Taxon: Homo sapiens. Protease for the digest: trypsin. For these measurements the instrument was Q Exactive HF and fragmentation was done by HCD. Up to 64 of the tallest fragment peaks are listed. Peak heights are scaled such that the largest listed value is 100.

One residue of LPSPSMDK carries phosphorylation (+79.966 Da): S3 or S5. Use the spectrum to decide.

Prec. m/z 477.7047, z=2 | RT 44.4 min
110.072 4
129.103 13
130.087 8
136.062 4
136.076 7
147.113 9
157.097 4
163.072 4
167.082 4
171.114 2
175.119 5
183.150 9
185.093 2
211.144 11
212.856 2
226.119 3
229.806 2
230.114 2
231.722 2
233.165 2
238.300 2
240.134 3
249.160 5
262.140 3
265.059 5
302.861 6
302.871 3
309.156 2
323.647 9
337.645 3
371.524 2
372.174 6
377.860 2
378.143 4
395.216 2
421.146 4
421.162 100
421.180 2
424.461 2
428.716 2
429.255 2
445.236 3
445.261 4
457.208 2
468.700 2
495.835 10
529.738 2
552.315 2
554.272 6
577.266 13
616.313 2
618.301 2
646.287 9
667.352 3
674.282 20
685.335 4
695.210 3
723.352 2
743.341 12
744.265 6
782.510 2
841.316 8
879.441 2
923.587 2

S3, not S5, is consistent with b3 at 378.143 and y5 at 577.266. Assigned site S3: LPS[Phospho]PSMDK.

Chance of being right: 99%
Fragment matches: [(147.113, "y1"), (262.140, "y2"), (577.266, "y5"), (744.265, "y6"), (841.316, "y7"), (421.162, "y7^2"), (211.144, "b2"), (378.143, "b3"), (129.103, "y1-H2O"), (130.087, "y1-NH3"), (646.287, "y6-H3PO4"), (323.647, "y6-H3PO4^2"), (743.341, "y7-H3PO4"), (372.174, "y7-H3PO4^2"), (183.150, "a2"), (428.716, "parent-H3PO4^2"), (468.700, "parent-H2O^2"), (157.097, "internal PS-CO"), (167.082, "internal PS-H2O"), (185.093, "internal PS"), (265.059, "internal PS[Phospho]"), (695.210, "internal PS[Phospho]PSMD")]